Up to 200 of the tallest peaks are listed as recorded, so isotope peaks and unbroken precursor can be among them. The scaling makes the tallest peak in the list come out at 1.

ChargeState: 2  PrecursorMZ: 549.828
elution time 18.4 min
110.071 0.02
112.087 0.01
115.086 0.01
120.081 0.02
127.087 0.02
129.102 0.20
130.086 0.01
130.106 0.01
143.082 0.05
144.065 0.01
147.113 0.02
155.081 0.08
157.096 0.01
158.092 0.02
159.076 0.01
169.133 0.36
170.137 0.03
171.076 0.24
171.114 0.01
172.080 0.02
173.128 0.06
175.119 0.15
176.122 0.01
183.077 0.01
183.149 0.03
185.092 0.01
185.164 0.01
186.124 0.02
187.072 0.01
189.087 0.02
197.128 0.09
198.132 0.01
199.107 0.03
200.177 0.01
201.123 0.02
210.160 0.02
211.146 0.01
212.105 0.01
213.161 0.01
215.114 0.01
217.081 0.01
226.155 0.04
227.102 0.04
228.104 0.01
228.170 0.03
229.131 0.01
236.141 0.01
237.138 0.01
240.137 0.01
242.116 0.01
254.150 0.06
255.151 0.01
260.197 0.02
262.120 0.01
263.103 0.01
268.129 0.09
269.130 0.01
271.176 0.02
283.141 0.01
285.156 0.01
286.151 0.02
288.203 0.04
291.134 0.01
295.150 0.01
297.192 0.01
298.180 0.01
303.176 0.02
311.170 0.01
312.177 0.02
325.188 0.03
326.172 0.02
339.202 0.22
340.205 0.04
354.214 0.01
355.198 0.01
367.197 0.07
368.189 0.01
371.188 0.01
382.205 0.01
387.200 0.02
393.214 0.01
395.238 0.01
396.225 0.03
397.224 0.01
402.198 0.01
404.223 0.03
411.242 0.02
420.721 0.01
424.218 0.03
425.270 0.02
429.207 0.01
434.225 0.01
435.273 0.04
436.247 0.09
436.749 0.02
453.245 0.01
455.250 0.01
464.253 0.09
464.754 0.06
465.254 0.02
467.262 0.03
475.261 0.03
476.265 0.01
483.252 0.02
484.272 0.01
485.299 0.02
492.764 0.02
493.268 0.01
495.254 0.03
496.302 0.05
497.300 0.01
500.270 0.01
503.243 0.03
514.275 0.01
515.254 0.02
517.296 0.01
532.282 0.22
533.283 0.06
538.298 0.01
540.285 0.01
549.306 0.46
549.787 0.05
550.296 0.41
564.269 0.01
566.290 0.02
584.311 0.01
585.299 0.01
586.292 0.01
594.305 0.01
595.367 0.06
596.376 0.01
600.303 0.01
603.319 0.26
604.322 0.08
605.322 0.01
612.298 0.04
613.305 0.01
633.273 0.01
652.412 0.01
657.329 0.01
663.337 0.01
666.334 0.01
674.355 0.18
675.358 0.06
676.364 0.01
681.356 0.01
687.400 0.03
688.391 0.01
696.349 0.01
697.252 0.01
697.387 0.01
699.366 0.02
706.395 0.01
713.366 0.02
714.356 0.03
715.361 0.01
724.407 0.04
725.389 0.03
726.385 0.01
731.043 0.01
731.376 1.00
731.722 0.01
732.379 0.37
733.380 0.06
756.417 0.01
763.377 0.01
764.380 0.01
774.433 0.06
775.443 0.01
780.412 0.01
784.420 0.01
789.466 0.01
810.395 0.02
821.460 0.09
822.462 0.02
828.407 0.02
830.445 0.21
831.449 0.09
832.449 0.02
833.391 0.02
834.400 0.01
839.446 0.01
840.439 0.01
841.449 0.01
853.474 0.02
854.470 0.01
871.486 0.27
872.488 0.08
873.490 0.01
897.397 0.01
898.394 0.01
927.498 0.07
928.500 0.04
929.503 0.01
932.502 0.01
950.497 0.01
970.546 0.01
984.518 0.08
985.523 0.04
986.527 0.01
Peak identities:
y8	871.486
y1-H2O	129.102
y8^2	436.247
y8 M+1	872.488
y7	774.433
y6	687.400
b2	228.170
y8^2 M+1	436.749
y2	260.197
b2-H2O	210.160
y1	147.113
y8-H2O	853.474
y9	970.546
y4	517.296
y7 M+1	775.443
y1-NH3	130.086
y8-H2O M+1	854.470
a2	200.177
b2-NH3	211.146
y1-H2O M+1	130.106
y8 M+2	873.490
y7-H2O	756.417
y4-NH3	500.270
Suggested sequence: KVPSGLQELK
ID confidence: 90%
Chemical formula: C49H87N13O15 | Backbone bonds with an ion: 7 of 9 | Protein's organism: Bos taurus | Precursor neutral mass: 1097.641 Da | Order not shown by the fragments: G5-L6, Q7-E8

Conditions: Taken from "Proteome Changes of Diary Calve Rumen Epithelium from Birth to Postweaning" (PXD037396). The sample originates from Bos taurus. Sample conditions: strain: Holstein; material: rumen epithelium. The peptides result from digestion with trypsin. Acquisition: HCD on Q Exactive HF.